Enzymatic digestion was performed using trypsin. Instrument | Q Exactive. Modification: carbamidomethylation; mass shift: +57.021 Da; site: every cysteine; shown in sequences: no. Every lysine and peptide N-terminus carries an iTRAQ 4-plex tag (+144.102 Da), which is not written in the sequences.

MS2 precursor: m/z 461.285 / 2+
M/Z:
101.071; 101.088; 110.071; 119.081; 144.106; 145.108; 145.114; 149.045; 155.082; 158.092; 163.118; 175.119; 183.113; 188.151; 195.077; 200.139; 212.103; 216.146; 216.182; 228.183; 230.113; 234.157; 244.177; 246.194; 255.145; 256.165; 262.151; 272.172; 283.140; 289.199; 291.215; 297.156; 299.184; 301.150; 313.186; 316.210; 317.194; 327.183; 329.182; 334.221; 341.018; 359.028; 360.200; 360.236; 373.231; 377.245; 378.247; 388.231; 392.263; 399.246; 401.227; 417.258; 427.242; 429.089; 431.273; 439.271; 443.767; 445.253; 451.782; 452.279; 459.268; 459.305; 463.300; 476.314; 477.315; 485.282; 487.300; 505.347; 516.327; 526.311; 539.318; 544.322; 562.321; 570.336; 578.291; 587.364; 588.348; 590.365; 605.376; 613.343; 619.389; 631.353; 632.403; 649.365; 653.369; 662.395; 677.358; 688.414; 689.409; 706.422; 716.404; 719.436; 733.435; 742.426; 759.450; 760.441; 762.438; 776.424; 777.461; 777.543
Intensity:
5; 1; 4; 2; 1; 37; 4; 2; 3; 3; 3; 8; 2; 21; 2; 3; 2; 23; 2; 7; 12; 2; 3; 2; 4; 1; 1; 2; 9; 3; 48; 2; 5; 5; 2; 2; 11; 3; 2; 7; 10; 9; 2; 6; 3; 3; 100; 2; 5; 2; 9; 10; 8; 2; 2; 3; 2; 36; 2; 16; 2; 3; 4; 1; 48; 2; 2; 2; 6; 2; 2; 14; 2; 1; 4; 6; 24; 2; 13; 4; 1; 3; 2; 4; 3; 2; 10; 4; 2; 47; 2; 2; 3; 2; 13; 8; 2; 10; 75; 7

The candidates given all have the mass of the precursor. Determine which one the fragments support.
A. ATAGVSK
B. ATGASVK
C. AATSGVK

A, i.e. ATAGVSK. Matched ions (b and y): 11 for A, 8 for B and 5 for C.

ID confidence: probable, 95%
Peaks accounted for:
| m/z | ion |
|---|---|
| 378.247 | y2 |
| 291.215 | y1 |
| 477.315 | y3 |
| 706.422 | y6 |
| 145.108 | intact tag |
| 445.253 | b4 |
| 588.348 | y5-NH3 |
| 216.146 | b1 |
| 188.151 | a1 |
| 452.279 | p-H2O(2+) |
| 544.322 | b5 |
| 605.376 | y5 |
| 230.113 | internal TAG |
| 317.194 | b2 |
| 417.258 | a4 |
| 427.242 | b4-H2O |
| 587.364 | y5-H2O |
| 360.236 | a3 |
| 516.327 | y4-H2O |
| 299.184 | b2-H2O |
| 688.414 | y6-H2O |
| 613.343 | b6-H2O |
| 631.353 | b6 |
| 289.199 | a2 |
| 459.305 | y3-H2O |
| 212.103 | internal TAG-H2O |
| 526.311 | b5-H2O |
| 329.182 | internal TAGV |
| 388.231 | b3 |